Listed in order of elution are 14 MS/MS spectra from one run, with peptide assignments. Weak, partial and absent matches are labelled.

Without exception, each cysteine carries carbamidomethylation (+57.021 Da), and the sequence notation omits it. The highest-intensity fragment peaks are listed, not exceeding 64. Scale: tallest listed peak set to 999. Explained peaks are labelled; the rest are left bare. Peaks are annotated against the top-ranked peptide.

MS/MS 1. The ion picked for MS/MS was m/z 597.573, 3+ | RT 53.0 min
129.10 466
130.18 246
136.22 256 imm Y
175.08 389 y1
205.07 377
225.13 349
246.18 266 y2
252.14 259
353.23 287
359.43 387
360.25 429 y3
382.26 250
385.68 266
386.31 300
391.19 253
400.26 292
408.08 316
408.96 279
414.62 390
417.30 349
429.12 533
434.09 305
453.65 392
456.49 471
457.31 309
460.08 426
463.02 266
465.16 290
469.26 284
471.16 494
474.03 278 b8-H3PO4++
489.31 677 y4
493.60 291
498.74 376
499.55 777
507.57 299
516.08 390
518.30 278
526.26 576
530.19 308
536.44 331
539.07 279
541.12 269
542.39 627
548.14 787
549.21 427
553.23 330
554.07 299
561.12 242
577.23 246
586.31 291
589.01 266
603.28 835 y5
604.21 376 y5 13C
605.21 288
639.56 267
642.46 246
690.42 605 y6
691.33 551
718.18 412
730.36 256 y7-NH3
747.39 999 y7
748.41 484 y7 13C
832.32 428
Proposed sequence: SYS(+79.97)HFNNNGSNENAR [moderate, 65%]; alternatively S(+79.97)YSHFNNNGSNENAR [very weak, 35%]
The doubt is over which residue is modified.
Protein match: Flavin carrier protein 2 (FLC2, P39719) | Protein positions: 763-777 | Protein's organism: Saccharomyces cerevisiae

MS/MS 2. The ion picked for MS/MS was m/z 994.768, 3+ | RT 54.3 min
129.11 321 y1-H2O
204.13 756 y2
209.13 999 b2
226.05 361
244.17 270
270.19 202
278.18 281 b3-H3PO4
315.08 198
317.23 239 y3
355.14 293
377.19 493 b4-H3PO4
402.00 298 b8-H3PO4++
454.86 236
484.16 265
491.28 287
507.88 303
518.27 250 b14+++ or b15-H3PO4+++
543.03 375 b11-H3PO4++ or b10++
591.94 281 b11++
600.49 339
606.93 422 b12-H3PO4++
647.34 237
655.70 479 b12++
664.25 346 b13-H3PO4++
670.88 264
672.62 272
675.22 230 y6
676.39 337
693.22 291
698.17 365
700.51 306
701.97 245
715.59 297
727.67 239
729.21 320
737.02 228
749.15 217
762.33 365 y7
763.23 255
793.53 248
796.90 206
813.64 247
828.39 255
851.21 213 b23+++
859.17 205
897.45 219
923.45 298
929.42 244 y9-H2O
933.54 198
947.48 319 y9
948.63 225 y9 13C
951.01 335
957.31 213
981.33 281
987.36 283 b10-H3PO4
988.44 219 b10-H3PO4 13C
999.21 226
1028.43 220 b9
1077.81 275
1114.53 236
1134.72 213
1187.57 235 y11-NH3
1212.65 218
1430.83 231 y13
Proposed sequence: HAS(+79.97)VSHNSQGPQNQPEQEGQSDQDIGK [weak, 55%]; alternatively HASVS(+79.97)HNSQGPQNQPEQEGQSDQDIGK [very weak, 30%]; alternatively HASVSHNS(+79.97)QGPQNQPEQEGQSDQDIGK [very weak, 15%]
The doubt is over which residue is modified.
Protein match: Autophagy-related protein 13 (ATG13, Q06628) | Protein positions: 278-304 | Protein's organism: Saccharomyces cerevisiae

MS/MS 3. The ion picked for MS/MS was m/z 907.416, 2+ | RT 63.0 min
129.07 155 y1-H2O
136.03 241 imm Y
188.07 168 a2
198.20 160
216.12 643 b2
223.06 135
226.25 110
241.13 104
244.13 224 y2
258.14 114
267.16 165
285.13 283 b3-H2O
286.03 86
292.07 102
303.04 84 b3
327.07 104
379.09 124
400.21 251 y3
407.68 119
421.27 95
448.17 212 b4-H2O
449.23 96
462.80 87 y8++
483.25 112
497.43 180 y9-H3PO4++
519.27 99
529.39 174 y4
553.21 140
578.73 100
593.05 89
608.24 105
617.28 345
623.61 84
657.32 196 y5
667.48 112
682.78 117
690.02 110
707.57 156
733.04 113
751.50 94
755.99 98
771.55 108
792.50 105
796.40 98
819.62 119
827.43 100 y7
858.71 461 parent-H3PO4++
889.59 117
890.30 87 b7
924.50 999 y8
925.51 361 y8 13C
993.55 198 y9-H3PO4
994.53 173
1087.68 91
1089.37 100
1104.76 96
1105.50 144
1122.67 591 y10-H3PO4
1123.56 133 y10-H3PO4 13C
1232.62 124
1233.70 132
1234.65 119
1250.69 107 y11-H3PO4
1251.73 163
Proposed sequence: NTSYQES(+79.97)PGLQERPK [very strong, 99%]
Modifications: phosphorylation on S7 | Calculated mass: 1812.8044 Da | Protein match: Chaotic nuclear migration protein 67 (CNM67, P53865) | Protein positions: 83-97 | Protein's organism: Saccharomyces cerevisiae | Order taken from the database: N1-T2, Y4-S7, G9-L10, P14-K15

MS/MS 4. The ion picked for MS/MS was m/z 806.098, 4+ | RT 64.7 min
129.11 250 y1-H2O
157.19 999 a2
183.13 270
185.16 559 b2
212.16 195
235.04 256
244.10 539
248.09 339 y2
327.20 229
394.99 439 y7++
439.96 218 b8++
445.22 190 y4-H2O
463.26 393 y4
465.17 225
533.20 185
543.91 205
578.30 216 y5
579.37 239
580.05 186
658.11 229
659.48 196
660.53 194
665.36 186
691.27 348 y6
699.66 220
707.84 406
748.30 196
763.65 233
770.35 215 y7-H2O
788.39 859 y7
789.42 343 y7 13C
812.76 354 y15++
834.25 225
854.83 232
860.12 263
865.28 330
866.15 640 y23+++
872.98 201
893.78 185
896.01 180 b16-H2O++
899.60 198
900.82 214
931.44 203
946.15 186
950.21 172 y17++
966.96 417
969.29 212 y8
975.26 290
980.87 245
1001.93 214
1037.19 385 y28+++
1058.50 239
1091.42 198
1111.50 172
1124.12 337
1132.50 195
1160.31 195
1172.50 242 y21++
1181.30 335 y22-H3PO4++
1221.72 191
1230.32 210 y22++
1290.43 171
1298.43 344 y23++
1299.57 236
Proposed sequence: LADQTPHDDNSENCPNRSGGST(+79.97)PLDSQTK [moderate, 75%]; alternatively LADQTPHDDNSENCPNRS(+79.97)GGSTPLDSQTK [very weak, 15%]; alternatively LADQTPHDDNSENCPNRSGGS(+79.97)TPLDSQTK [very weak, 10%]
The doubt is over which residue is modified.
Protein match: Bud neck protein 5 (BNI5, P53890) | Protein positions: 253-281 | Protein's organism: Saccharomyces cerevisiae

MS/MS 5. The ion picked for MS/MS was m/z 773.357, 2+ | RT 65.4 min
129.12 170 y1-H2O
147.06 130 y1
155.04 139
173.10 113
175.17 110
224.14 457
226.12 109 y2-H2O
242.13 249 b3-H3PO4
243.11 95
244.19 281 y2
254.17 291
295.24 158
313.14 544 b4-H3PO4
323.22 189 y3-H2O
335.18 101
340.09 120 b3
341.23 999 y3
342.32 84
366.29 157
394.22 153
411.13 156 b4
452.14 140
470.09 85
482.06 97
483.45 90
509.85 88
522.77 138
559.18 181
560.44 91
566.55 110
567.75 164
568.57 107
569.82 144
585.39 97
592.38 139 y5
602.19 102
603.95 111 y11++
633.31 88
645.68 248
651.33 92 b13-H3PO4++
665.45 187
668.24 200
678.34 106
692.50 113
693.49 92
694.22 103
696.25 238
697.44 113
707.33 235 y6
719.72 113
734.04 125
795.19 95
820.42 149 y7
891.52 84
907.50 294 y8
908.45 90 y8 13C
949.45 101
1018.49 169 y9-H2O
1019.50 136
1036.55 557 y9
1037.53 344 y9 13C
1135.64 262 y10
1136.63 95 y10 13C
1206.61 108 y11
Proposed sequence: AST(+79.97)AVESLDNHPPK [moderate, 80%]; alternatively AS(+79.97)TAVESLDNHPPK [very weak, 15%]
The doubt is over which residue is modified.
Protein match: Inorganic phosphate transporter PHO84 (PHO84, P25297) | Protein positions: 315-328 | Protein's organism: Saccharomyces cerevisiae

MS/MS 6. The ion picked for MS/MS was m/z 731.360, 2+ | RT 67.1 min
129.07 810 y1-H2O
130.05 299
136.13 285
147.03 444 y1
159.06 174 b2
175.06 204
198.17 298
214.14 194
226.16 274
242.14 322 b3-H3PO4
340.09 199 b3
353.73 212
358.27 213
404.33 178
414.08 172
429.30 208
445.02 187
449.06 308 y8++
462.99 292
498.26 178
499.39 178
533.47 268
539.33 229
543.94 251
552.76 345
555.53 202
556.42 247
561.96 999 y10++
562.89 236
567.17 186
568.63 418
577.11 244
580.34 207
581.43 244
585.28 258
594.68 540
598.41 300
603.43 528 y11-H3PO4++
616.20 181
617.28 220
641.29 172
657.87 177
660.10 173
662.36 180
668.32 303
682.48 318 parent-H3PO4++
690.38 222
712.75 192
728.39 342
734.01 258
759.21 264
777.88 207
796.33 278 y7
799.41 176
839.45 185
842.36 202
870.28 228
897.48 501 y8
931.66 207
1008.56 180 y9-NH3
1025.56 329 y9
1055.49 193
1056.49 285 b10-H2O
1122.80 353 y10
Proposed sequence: TGT(+79.97)PQTFSSSIKK [strong, 95%]
Modifications: phosphorylation on T3 | Calculated mass: 1460.6912 Da | Protein match: SAGA complex subunit SGF73 (SGF73, P53165) | Protein positions: 200-212 | Protein's organism: Saccharomyces cerevisiae | Order taken from the database: T1-G2, F7-K12

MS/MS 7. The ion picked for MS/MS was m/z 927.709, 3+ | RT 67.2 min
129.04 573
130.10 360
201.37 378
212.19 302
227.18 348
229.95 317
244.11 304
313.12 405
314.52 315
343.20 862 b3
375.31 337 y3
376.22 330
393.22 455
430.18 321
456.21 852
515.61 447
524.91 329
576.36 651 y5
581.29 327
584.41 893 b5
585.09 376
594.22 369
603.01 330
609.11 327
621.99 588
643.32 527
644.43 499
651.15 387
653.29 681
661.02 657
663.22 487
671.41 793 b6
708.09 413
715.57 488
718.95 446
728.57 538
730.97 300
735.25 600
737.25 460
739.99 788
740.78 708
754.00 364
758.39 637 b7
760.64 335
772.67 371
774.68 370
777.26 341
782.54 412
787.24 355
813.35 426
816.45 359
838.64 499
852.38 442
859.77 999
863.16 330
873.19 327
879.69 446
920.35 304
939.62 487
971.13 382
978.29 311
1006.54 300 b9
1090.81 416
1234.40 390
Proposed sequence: RADIQSSTFTNDDDDDNNT(+79.97)SNNNK [very weak, 35%]; alternatively RADIQSSTFT(+79.97)NDDDDDNNTSNNNK [very weak, 25%]; alternatively RADIQSSTFTNDDDDDNNTS(+79.97)NNNK [very weak, 25%]
The doubt is over which residue is modified.
Protein match: Phosphate system positive regulatory protein PHO81 (PHO81, P17442) | Protein positions: 206-229 | Protein's organism: Saccharomyces cerevisiae

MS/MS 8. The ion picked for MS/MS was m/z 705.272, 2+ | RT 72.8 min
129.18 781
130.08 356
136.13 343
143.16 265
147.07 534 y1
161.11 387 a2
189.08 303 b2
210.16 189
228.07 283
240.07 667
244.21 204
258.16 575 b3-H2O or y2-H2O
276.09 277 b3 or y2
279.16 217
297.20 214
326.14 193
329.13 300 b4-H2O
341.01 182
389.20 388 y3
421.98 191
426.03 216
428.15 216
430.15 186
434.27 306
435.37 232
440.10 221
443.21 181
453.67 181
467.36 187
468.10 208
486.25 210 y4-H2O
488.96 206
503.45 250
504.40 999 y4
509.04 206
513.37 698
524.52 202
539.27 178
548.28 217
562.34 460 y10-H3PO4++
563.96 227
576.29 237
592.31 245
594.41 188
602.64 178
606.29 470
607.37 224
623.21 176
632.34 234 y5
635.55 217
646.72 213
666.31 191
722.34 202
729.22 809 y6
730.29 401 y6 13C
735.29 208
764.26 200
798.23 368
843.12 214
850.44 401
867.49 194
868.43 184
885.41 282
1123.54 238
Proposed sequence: TSSAS(+79.97)S(+79.97)PQDLEK [weak, 50%]; alternatively TSS(+79.97)ASS(+79.97)PQDLEK [weak, 40%]; alternatively TSS(+79.97)AS(+79.97)SPQDLEK [very weak, 5%]
The doubt is over which residue is modified.
Protein match: Ammonia transport outward protein 3 (ATO3, Q12359) | Protein positions: 2-13 | Protein's organism: Saccharomyces cerevisiae

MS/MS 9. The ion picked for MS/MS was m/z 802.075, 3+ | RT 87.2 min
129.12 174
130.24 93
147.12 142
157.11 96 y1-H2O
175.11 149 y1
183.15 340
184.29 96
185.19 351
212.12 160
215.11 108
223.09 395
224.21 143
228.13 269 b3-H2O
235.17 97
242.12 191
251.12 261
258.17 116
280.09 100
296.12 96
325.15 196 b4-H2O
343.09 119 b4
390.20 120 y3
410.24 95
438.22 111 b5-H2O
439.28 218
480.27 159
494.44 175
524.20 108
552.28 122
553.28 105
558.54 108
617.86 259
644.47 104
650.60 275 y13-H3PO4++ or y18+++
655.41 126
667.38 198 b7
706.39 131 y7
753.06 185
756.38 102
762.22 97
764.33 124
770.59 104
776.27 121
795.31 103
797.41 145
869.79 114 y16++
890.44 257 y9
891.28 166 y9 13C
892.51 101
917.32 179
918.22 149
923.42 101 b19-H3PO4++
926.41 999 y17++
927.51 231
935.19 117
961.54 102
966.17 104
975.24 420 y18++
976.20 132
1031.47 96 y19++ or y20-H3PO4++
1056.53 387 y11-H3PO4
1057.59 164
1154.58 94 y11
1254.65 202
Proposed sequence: GTSPIPNLNIDKPS(+79.97)PSASSASKR [strong, 95%]
Modifications: phosphorylation on S14 | Calculated mass: 2403.1795 Da | Protein match: Serine/threonine-protein phosphatase PP-Z2 (PPZ2, P33329) | Protein positions: 297-319 | Protein's organism: Saccharomyces cerevisiae | Order taken from the database: G1-P4, L8-K12, P13-S14, P15-S16, A17-A20, S21-K22

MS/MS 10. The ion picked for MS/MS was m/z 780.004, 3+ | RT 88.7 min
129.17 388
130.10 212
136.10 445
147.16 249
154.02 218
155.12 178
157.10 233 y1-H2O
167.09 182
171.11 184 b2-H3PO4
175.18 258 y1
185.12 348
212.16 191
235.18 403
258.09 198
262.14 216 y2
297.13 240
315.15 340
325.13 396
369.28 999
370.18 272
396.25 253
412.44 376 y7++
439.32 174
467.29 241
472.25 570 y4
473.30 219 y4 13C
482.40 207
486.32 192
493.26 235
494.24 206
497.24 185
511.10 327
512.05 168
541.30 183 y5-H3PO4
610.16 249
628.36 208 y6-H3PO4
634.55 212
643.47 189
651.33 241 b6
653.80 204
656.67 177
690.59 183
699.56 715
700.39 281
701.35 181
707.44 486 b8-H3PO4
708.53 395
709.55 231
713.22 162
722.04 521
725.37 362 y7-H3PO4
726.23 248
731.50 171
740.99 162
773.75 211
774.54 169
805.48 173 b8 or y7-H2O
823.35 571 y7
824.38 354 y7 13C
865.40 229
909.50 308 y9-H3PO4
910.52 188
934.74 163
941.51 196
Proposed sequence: TS(+79.97)PSPTGPNPNNSPSPSS(+79.97)PISR [weak, 60%]; alternatively TSPS(+79.97)PTGPNPNNSPSPSS(+79.97)PISR [very weak, 20%]
The doubt is over which residue is modified.

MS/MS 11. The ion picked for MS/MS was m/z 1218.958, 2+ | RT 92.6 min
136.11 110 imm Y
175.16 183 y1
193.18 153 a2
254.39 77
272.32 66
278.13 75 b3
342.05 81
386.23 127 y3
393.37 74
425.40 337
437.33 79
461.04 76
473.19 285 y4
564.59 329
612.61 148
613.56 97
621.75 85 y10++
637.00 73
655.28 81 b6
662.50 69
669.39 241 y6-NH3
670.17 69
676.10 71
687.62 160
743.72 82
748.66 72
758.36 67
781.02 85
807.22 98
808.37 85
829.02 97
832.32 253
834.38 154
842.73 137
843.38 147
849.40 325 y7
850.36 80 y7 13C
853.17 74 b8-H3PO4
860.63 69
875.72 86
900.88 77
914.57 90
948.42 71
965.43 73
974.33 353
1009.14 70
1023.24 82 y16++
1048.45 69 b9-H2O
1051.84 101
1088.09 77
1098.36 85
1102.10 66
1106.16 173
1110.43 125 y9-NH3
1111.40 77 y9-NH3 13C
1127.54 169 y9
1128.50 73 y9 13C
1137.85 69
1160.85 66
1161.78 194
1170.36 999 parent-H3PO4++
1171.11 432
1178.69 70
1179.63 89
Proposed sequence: GYGDFDS(+79.97)EDEDYDYGRSPNR [very strong, 99%]
Modifications: phosphorylation on S7 | Calculated mass: 2435.8816 Da | Protein match: Protein YSC84 (YSC84, P32793) | Protein positions: 295-314 | Protein's organism: Saccharomyces cerevisiae | Order taken from the database: G1-G3, F5-D6, S7-E10, Y12-D13, Y14-R16, P18-N19

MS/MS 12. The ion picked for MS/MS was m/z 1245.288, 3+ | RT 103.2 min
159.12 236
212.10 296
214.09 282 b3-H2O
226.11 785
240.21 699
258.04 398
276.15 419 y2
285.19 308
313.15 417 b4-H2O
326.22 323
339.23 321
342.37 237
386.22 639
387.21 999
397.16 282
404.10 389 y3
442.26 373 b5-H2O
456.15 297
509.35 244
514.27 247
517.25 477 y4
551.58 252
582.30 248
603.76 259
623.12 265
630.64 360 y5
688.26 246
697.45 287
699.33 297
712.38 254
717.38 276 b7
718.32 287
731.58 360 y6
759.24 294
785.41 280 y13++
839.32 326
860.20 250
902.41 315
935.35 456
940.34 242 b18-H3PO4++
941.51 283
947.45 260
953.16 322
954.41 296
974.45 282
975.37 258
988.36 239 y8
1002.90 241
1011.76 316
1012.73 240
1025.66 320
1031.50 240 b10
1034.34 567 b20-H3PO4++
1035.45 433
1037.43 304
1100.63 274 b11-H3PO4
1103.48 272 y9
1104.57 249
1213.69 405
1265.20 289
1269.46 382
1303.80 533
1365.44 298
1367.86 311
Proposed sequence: SGSVEQEVSKS(+79.97)PTRVPEVSTPQLQDEQTLIQEK [weak, 50%]; alternatively SGSVEQEVSKSPTRVPEVST(+79.97)PQLQDEQTLIQEK [very weak, 15%]; alternatively SGSVEQEVS(+79.97)KSPTRVPEVSTPQLQDEQTLIQEK [very weak, 5%]; alternatively SGSVEQEVSKSPTRVPEVS(+79.97)TPQLQDEQTLIQEK [very weak, 5%]
The doubt is over which residue is modified.

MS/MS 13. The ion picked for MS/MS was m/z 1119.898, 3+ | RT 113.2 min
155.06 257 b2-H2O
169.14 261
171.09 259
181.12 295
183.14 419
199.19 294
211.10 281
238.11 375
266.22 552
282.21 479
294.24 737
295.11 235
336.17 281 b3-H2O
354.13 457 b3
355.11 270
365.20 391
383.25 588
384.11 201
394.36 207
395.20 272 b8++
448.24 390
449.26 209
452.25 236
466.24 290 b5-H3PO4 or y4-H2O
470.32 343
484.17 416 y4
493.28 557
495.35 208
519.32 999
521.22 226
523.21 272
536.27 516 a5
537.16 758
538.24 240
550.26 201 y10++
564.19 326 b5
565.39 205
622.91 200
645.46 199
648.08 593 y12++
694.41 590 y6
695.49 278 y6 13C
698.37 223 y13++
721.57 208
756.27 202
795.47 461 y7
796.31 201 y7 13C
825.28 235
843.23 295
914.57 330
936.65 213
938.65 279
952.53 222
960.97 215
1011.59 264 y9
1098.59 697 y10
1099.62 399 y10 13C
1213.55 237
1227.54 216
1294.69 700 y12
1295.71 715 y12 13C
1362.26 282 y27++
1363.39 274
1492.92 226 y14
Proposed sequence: ATT(+79.97)PIAPGVESASQSISSTPTPVSTDTPLHTVK [weak, 50%]; alternatively AT(+79.97)TPIAPGVESASQSISSTPTPVSTDTPLHTVK [very weak, 15%]; alternatively ATTPIAPGVESASQSISST(+79.97)PTPVSTDTPLHTVK [very weak, 10%]
The doubt is over which residue is modified.

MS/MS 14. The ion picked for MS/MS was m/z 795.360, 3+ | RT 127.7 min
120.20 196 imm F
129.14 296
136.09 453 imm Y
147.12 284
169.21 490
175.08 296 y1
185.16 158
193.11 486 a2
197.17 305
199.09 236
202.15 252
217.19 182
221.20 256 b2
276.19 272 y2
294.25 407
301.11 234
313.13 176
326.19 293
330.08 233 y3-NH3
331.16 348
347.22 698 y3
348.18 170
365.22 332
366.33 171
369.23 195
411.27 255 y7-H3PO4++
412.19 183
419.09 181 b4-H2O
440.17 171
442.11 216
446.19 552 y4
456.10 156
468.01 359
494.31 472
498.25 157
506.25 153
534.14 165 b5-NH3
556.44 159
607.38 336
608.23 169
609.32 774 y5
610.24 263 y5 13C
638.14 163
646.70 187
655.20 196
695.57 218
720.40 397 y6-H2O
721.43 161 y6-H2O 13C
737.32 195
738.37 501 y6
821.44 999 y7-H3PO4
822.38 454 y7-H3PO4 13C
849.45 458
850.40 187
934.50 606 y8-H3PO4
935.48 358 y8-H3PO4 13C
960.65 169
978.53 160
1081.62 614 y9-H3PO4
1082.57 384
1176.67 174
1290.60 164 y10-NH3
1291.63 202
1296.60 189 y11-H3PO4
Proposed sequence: GYSENPVENSQFLT(+79.97)EYVATR [strong, 95%]
Modifications: phosphorylation on T14 | Calculated mass: 2383.0369 Da | Protein match: Mitogen-activated protein kinase SLT2/MPK1 (SLT2, Q00772) | Protein positions: 177-196 | Protein's organism: Saccharomyces cerevisiae | Order taken from the database: G1-Y2, S3-T14

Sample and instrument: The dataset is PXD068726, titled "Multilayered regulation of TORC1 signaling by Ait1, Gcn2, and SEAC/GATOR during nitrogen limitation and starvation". Derived from Saccharomyces cerevisiae. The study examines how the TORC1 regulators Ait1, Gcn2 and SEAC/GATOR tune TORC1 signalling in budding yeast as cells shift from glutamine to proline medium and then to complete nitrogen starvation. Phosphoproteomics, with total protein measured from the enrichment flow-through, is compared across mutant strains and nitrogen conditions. Digested with trypsin. Instrument for these spectra: Orbitrap Fusion Lumos. Fragment tolerance: 0.5 m/z.